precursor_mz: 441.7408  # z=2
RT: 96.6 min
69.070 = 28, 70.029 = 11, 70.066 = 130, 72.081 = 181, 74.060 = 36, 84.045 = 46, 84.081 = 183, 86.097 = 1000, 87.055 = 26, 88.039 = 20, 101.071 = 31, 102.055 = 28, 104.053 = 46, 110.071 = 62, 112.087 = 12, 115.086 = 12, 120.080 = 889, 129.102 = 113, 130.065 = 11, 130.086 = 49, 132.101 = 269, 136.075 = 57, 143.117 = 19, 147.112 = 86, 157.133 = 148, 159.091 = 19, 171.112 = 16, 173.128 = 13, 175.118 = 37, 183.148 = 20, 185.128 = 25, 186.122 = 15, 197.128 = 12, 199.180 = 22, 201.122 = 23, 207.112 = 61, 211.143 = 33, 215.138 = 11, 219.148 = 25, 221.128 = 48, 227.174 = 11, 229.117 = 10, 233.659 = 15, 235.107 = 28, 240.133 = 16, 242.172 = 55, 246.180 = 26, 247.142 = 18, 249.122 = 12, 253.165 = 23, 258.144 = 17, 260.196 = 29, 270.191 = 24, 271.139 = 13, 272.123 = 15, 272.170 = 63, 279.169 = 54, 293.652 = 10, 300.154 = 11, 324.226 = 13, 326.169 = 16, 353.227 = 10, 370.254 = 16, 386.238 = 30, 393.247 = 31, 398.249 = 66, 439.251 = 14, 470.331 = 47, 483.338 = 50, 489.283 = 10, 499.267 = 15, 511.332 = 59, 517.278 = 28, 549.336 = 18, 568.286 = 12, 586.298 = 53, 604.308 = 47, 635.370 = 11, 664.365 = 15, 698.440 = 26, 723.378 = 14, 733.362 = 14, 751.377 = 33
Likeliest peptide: KGTVMSFL
Assignment confidence: near certain
Elemental formula: C40H67N9O11S
Error: -1.2 ppm
Explained intensity: 62%
Backbone bonds with an ion: 5 of 7
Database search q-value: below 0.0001
Organism: Sparus aurata
Residues the ladder does not order: K1-G2, T3-V4
Marked peaks: 86.097 (immonium L/I) | 120.080 (immonium F) | 132.101 (y1) | 84.081 (immonium K-NH3) | 72.081 (immonium V) | 207.112 (int SF-CO) | 279.169 (y2) | 586.298 (b6-H2O) | 604.308 (b6) | 104.053 (immonium M) | 74.060 (immonium T) | 751.377 (b7) | 386.238 (b4) | 517.278 (b5) | 235.107 (int SF) | 201.122 (int TV) | 258.144 (int GTV) | 240.133 (int GTV-H2O) | 499.267 (b5-H2O) | 186.122 (b2) | 723.378 (a7) | 733.362 (b7-H2O) | 173.128 (int TV-CO) | 293.652 (b6-H2O++) | 489.283 (a5)

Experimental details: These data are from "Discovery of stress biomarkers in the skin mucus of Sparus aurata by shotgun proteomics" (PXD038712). The sample was obtained from Sparus aurata. The sample: material: skin mucus; treatment: hypoxia. Enzymatic digestion was performed using trypsin. The spectra were recorded on Q Exactive.